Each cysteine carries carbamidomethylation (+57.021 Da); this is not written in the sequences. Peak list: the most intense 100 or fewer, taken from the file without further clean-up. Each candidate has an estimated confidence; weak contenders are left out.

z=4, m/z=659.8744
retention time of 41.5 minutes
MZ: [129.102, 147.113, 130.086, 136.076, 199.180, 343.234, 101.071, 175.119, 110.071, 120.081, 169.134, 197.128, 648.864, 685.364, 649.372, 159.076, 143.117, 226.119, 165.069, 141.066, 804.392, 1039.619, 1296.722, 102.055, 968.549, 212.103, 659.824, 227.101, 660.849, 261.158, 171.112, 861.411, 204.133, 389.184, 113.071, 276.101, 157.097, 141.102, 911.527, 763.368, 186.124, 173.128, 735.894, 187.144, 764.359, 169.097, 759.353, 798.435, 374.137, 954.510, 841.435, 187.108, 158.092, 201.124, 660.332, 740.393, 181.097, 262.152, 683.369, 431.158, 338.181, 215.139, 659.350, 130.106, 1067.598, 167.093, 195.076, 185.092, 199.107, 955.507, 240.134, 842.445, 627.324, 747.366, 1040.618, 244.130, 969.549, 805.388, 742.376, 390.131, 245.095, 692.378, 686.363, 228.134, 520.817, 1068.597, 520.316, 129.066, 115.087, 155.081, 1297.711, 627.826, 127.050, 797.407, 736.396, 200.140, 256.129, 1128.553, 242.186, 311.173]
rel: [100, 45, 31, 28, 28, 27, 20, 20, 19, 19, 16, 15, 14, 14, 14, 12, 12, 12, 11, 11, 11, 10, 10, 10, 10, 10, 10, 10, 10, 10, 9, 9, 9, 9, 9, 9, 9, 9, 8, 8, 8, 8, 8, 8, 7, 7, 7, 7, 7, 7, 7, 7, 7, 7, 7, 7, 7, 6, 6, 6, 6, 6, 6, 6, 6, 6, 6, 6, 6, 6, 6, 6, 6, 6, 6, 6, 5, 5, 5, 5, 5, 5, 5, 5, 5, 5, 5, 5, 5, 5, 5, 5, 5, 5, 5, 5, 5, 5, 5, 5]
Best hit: ILKRPTSN[+0.9840]GVVSSPNSTSRPTLPVK
Estimated confidence: 0.90
Mods: deamidation on N8
Precursor error: +1.1 ppm
Share of listed intensity explained: 36%
Bonds covered: 8 of 24
Neutral mass: 2635.468 Da
Fragment ions:
129.102	y1-H2O
130.086	y1-NH3
130.106	y1-H2O 13C
147.113	y1
169.134	b3-H2O²⁺
199.180	a2
343.234	y3
648.864	y12²⁺
649.372	y12²⁺ 13C
683.369	y13-H2O²⁺
692.378	y13²⁺
735.894	y14²⁺
736.396	y14²⁺ 13C
911.527	b8
968.549	b9
969.549	b9 13C
1039.619	a10
1040.618	a10 13C
1067.598	b10
1068.597	b10 13C
1296.722	y12

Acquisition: Sampled organism(s): Homo sapiens. Peptides were produced with trypsin as the protease. Peptide fragmentation: HCD.